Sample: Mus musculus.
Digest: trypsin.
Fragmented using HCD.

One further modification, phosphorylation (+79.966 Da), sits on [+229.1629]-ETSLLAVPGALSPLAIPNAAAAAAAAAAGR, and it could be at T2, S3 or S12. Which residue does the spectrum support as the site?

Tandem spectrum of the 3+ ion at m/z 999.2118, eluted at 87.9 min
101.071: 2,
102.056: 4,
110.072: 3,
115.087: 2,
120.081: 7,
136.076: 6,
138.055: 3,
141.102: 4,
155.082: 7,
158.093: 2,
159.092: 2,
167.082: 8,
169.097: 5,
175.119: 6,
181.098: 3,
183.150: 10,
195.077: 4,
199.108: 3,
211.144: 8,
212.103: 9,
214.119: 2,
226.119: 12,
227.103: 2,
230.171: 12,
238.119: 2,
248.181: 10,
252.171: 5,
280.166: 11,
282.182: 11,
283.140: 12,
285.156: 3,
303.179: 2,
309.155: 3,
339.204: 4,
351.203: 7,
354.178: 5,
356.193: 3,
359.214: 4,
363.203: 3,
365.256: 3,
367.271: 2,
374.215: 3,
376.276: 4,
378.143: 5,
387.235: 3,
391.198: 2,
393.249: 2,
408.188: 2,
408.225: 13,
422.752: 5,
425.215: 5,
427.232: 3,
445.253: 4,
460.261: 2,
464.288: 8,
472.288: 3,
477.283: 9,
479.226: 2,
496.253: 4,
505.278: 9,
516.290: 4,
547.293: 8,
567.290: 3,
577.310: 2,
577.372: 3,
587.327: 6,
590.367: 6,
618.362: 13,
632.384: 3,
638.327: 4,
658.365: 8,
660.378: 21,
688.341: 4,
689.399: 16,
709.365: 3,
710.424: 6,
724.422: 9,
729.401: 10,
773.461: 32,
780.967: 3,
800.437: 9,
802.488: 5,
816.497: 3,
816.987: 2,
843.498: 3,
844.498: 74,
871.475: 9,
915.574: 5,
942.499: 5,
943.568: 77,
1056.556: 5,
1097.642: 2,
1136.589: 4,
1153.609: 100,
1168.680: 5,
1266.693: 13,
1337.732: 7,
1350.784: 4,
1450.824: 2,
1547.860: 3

Position of the modification: S12. Written out: [+229.1629]-ETSLLAVPGALS[+79.9663]PLAIPNAAAAAAAAAAGR. The ions b5 at 773.461, b6 at 844.498 and b7 at 943.568 fit S12 and not S3. A fit to b5 at 773.461, b6 at 844.498 and b7 at 943.568 is obtained with S12 and not with T2.

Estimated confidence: 99%
Peak assignments: 102.056 Imm-E; 155.082 int. PG; 158.093 y1-NH3; 175.119 y1; 183.150 int. PL-CO; 211.144 int. PL; 212.103 int. PN; 214.119 int. AAA; 226.119 int. PGA; 230.171 whole tag; 282.182 int. PLA; 283.140 int. PNA; 285.156 int. AAAA; 303.179 y3; 339.204 int. PGAL; 354.178 int. PNAA; 359.214 b1; 374.215 y4; 378.143 int. LS[+79.9663]P; 425.215 int. PNAAA; 445.253 y5; 460.261 b2; 496.253 int. PNAAAA; 516.290 y6; 547.293 b3; 577.310 y14++; 587.327 y7; 632.384 a4; 658.365 y8; 660.378 b4; 729.401 y9; 773.461 b5; 800.437 y10; 844.498 b6; 871.475 y11; 915.574 a7; 943.568 b7; 1056.556 y13; 1097.642 b9; 1136.589 y14-NH3; 1153.609 y14; 1168.680 b10; 1266.693 y15; 1337.732 y16; 1350.784 b12-H3PO4; 1450.824 y17; 1547.860 y18